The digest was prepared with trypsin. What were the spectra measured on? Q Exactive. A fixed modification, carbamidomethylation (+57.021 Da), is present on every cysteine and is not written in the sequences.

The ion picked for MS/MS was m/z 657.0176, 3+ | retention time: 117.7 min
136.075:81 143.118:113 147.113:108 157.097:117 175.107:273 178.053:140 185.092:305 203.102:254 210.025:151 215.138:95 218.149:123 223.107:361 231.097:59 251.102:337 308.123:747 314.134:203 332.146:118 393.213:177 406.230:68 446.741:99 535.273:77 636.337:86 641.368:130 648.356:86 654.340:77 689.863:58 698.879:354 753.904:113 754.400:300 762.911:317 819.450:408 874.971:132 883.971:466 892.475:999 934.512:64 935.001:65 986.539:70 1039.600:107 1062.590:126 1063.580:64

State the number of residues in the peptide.
Residues: 17.

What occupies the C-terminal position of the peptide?
K, lysine.

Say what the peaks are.
y1 at 147.11 | y2 at 218.15 | y9 at 1039.60 | y11++ at 641.37 | y12++ at 698.88 | y13++ at 762.91 | y14++ at 819.45 | y15++ at 883.97 | b2 at 203.10 | b3 at 332.15 | y13-H2O++ at 753.90 | y13-NH3++ at 754.40 | y15-H2O++ at 874.97 | b2-H2O at 185.09 | b3-H2O at 314.13 | a2 at 175.11 | int TE at 231.10

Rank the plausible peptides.
* TTELQDELSHLRSQIAK (confidence 99%)

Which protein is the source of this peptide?
Mitochondrial fission regulator 1-like (MTFR1L, Q9H019, Homo sapiens), residues 128 to 144; number of other genes with the same peptide: 1.

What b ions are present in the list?
b2 and b3.

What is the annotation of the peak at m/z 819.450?
Assignment for m/z 819.450: y14++, i.e. the last 14 residues (LQDELSHLRSQIAK), charge 2+.

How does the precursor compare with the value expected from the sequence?
A theoretical m/z of 657.0165 puts the error at +1.7 ppm.